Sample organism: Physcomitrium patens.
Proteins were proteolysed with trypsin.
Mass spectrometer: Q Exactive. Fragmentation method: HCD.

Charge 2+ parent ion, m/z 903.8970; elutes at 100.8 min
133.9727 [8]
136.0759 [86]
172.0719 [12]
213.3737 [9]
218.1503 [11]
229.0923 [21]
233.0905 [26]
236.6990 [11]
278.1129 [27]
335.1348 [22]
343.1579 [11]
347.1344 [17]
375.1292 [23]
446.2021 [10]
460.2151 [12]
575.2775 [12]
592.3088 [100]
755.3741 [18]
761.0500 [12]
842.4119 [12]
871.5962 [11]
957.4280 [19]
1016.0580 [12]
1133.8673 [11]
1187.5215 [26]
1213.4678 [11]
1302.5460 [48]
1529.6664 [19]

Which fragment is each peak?
mz,ion
218.1503,y2
592.3088,y5
755.3741,y6
842.4119,y7
957.4280,y8
1187.5215,y10
1302.5460,y11
1529.6664,y14
278.1129,b2
335.1348,b3
575.2775,y5-17
375.1292,b4-17
172.0719,int(NG)
229.0923,int(NGG)
446.2021,int(PYNA)
136.0759,imm Y

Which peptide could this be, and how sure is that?
YNGGIDTEDSYPYNAK, high

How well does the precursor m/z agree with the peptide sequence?
Theory gives m/z 903.8945; the error is then +2.8 ppm.

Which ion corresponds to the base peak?
Peak m/z 592.3088 -> y5: the last 5 residues (PYNAK), charge 1+.

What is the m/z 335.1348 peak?
m/z 335.1348 is b3: the first 3 residues (YNG), charge 1+.